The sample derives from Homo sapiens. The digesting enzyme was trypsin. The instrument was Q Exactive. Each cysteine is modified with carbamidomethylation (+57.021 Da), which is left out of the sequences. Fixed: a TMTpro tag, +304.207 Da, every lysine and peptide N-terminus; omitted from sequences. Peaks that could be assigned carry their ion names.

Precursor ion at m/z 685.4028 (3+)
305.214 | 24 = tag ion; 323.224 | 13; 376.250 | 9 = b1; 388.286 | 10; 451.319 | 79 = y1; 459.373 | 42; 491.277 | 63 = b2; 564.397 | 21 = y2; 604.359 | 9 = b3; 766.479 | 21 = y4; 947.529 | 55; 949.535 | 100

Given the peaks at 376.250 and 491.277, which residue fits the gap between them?
That is a gap of 115.027, so it matches aspartate (D) (residue mass 115.027).

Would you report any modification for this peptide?
No reportable modification.

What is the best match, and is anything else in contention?
ADISREQAIAMLK
Estimated confidence: 0.99
Not ruled out: -

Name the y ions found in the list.
y1, y2 and y4.

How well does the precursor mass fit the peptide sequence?
The theoretical value, m/z 685.4023, yields a relative error of +0.7 ppm.

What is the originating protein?
Tensin-3 (TNS3, Q68CZ2), residues 1175 to 1187.